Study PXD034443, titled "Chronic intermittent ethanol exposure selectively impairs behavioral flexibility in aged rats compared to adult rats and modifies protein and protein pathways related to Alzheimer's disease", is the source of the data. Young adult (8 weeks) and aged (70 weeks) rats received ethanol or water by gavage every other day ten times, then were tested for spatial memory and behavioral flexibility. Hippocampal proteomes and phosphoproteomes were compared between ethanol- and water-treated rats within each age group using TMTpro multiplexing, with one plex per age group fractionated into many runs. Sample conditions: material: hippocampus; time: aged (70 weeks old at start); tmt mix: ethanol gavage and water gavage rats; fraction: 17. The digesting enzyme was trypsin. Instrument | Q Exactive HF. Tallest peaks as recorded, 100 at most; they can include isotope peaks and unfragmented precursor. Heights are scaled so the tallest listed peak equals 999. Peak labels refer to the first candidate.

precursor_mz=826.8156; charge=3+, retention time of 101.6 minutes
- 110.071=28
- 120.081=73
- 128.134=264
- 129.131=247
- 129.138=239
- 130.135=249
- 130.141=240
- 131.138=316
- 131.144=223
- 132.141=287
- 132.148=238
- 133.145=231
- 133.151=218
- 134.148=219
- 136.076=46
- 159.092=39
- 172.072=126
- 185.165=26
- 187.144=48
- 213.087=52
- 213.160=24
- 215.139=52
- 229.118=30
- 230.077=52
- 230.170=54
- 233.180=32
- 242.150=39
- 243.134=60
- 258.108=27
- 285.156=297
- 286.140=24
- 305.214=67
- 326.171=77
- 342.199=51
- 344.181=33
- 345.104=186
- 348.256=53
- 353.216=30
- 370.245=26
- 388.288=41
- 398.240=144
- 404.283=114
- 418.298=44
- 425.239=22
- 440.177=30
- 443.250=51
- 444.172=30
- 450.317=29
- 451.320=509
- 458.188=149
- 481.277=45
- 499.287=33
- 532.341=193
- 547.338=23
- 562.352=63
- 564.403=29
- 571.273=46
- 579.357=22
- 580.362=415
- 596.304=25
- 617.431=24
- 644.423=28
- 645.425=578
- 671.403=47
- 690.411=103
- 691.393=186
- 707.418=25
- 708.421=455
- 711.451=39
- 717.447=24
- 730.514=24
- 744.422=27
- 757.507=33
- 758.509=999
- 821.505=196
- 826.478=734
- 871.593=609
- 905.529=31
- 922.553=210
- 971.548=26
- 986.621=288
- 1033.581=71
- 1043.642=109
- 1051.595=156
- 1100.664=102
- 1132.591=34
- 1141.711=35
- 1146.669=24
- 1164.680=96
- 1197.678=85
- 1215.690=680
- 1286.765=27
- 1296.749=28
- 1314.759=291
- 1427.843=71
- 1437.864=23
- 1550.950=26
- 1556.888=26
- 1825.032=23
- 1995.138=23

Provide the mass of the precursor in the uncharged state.
Evaluating 3 × (m/z − 1.00728) gives 2477.425 Da.

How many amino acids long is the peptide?
17 amino acid residues.

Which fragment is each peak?
758.509 b4, 1215.690 b9, 871.593 b5, 645.425 b3, 451.320 y1, 708.421 y3, 580.362 y2, 131.138 reporter ion, 1314.759 b10, 986.621 b6, 132.141 reporter ion, 128.134 reporter ion, 130.135 reporter ion, 129.131 reporter ion, 130.141 reporter ion, 129.138 reporter ion, 132.148 reporter ion, 133.145 reporter ion, 131.144 reporter ion, 134.148 reporter ion, 133.151 reporter ion, 922.553 y5, 821.505 y4, 532.341 b2, 345.104 internal N(+0.98)GGD, 691.393 y3-NH3, 1051.595 y6, 404.283 b1, 1043.642 b7, 690.411 y3-H2O, 1100.664 b8, 1164.680 y7, 1197.678 b9-H2O, 326.171 internal LET-H2O, 1427.843 b11, 1033.581 y6-H2O, 305.214 whole tag, 562.352 y2-H2O, 243.134 internal LE, 215.139 internal TL, 230.077 internal N(+0.98)GG, 443.250 internal VLET, 342.199 internal LLN(+0.98), 187.144 internal TL-CO, 242.150 internal QL, 344.181 internal LET, 905.529 y5-NH3, 229.118 internal LN(+0.98), 1296.749 b10-H2O, 1286.765 a10, 258.108 internal QE, 185.165 internal VL-CO, 1556.888 b12, 617.431 a3, 1146.669 y7-H2O, 213.160 internal VL, 730.514 a4, 286.140 internal LN(+0.98)G

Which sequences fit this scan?
(+304.21)-VQLLLN(+0.98)GGDVLETLQEK(+304.21)
Confidence: 99%

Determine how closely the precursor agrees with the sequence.
The mass error is +0.5 ppm, as the calculated m/z is 826.8152.

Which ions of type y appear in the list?
y1, y2, y3, y4, y5, y6 and y7.

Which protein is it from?
Glutamate--cysteine ligase catalytic subunit (Gclc, P19468), residues 65 to 81.